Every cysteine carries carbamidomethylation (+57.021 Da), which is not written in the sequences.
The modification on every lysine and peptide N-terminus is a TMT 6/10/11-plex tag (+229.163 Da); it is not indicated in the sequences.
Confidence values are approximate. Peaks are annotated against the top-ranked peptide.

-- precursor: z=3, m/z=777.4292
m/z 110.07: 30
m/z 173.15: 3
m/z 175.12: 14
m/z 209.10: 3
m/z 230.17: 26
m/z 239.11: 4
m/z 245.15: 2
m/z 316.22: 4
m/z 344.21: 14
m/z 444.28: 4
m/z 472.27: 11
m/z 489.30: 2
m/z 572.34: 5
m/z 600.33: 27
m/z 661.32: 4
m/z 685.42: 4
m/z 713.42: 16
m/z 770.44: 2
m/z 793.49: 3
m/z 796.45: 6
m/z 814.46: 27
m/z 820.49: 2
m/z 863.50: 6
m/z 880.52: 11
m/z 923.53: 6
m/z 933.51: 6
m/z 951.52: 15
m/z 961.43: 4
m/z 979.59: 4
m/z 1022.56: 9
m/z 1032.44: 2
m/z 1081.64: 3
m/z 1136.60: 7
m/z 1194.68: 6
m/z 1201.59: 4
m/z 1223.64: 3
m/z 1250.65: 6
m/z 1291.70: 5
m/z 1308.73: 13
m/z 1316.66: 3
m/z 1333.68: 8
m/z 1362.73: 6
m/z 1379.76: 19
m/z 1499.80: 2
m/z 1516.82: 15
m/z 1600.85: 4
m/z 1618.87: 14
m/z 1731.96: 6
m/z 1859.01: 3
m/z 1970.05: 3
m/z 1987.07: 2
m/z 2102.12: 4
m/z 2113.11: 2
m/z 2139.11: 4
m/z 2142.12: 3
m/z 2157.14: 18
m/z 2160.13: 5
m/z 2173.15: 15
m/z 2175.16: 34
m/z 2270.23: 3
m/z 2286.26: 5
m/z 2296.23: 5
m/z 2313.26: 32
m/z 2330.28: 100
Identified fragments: 175.12 y1; 793.49 y4; 880.52 y5; 979.59 y6; 1194.68 y8; 1308.73 y9; 1379.76 y10; 1516.82 y11; 1859.01 y14; 1987.07 y15; 344.21 b1; 472.27 b2; 600.33 b3; 713.42 b4; 814.46 b5; 951.52 b6; 1022.56 b7; 1136.60 b8; 1250.65 b9; 863.50 y5-NH3; 1291.70 y9-NH3; 1362.73 y10-NH3; 1499.80 y11-NH3; 1600.85 y12-NH3; 1970.05 y15-NH3; 796.45 b5-H2O; 933.51 b6-H2O; 1333.68 b10-H2O; 316.22 a1; 444.28 a2; 572.34 a3; 685.42 a4; 923.53 a6; 2330.28 precursor; 209.10 HA internal; 239.11 TH internal; 110.07 imm H; 230.17 whole tag
Interpretation: NQQITHANNTVSNFKR (prob. 99%)
PTMs: only the fixed ones
Calculated mass: 2329.2657 Da
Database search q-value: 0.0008
Order not fixed by the main ion series: N13-K15

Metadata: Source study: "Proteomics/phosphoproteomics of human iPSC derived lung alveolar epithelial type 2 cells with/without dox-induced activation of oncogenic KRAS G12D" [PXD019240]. The sample was prepared from Homo sapiens. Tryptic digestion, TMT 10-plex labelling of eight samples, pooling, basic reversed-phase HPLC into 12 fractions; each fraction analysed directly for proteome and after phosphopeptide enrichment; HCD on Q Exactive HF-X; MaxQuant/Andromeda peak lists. The sample: strain: iPSC line with NKX2-1 GFP and SFTPC tdTomato reporters; material: iPSC-derived alveolar epithelial type 2 cells; genotype: doxycycline-inducible KRAS G12D in AAVS1; extract: whole proteome; tmt mix: doxycycline vs vehicle. The enzyme used for digestion was trypsin. Tandem mass spectra were obtained on Q Exactive HF-X. Fragment m/z values are singly charged equivalents where a charge could be assigned, and as recorded otherwise.